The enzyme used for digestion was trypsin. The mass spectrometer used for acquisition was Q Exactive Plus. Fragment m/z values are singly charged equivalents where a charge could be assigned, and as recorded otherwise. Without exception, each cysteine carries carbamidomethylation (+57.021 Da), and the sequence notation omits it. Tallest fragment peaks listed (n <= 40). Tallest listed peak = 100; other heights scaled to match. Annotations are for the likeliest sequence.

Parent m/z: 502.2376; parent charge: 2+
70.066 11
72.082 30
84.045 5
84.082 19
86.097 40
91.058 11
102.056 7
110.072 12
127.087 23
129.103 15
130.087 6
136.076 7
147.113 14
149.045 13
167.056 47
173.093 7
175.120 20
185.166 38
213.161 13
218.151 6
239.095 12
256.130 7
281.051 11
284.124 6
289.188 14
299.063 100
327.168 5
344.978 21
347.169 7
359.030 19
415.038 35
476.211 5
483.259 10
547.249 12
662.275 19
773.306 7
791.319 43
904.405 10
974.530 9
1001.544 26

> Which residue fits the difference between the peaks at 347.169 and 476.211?
The residue mass of glutamate (E) is 129.043, which matches the gap of 129.042.

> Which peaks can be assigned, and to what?
imm(V) at 72.082 | imm(E-H2O) at 84.045 | imm(L/I) at 86.097 | imm(E) at 102.056 | y1 at 175.120 | a2 at 185.166 | b2 at 213.161 | y3 at 347.169 | y4 at 476.211 | y5 at 547.249 | y6 at 662.275 | y7-H2O at 773.306 | y7 at 791.319 | y8 at 904.405

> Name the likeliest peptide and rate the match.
{"VLEN(+0.98)AEGDR": "99%"}

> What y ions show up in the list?
y1, y3, y4, y5, y6, y7 and y8.